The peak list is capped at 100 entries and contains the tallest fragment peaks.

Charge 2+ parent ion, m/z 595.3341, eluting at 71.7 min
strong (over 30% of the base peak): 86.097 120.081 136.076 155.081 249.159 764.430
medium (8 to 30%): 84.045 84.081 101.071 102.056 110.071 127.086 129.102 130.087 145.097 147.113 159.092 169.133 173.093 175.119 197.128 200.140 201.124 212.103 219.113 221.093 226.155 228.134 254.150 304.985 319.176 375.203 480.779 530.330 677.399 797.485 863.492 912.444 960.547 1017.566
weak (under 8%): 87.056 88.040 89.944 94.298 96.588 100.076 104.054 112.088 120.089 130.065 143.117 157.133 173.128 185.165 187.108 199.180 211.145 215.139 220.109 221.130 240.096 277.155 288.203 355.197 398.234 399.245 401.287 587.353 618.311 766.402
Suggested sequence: ATGPVSFEILR - very strong
Modifications: none
Elemental formula: C54H88N14O16
Monoisotopic mass: 1188.6503 Da
Precursor error: +2.8 ppm
Marked peaks: {"86.097": "Imm-L/I", "764.430": "y6", "120.081": "Imm-F", "155.081": "b2-H2O", "677.399": "y5", "169.133": "int(PV-CO)", "175.119": "y1", "863.492": "y7", "1017.566": "y9", "480.779": "y8^2", "212.103": "b3-H2O", "530.330": "y4", "197.128": "int(PV)", "960.547": "y8", "145.097": "a2", "84.045": "Imm-E-H2O", "173.093": "b2", "254.150": "int(GPV)", "102.056": "Imm-E", "401.287": "y3", "355.197": "int(TGPV)", "288.203": "y2", "112.088": "Imm-R-NH3", "187.108": "int(VS)"}

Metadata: Digested with trypsin. The spectra come from Q Exactive HF-X, and fragmentation was by HCD.